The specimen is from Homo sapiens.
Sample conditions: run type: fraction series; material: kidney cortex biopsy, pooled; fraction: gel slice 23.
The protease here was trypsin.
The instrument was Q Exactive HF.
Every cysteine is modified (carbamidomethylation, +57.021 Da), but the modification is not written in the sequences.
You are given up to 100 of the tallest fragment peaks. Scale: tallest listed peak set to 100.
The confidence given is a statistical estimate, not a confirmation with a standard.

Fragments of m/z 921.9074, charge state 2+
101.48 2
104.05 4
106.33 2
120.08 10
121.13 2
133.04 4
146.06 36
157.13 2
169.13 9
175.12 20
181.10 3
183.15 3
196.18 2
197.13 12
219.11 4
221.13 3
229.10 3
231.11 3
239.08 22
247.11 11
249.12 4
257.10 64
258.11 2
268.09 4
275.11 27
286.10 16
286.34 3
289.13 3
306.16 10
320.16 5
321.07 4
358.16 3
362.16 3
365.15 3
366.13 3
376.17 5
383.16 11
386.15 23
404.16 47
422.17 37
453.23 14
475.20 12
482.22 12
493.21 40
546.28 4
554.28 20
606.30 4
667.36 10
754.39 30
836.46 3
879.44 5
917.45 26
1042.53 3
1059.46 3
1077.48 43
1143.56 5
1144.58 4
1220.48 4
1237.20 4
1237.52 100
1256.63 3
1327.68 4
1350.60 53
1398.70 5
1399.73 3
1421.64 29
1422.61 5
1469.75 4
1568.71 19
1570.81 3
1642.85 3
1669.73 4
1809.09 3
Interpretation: (+26)-M(ox)TFALCCYSLTFMR - 0.85
Monoisotopic mass: 1841.7973 Da
Precursor error: +1.6 ppm
Share of listed intensity explained: 76%
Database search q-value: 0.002
Neutral mass: 1841.800 Da
Order not fixed by the main ion series: M1-T2
Matched peaks:
104.05 → immonium M
120.08 → immonium F
133.04 → immonium C(cam)
146.06 → a1
175.12 → y1
219.11 → internal FA
221.13 → internal TF-CO
231.11 → internal TF-H2O
247.11 → a2
249.12 → internal TF
257.10 → b2-H2O
275.11 → b2
289.13 → y2-NH3
306.16 → y2
320.16 → internal TFA
321.07 → internal CC
404.16 → b3-H2O
422.17 → b3
453.23 → y3
475.20 → b4-H2O
493.21 → b4
554.28 → y4
606.30 → b5
667.36 → y5
754.39 → y6
917.45 → y7
1077.48 → y8
1220.48 → y9-NH3
1237.52 → y9
1350.60 → y10
1421.64 → y11
1568.71 → y12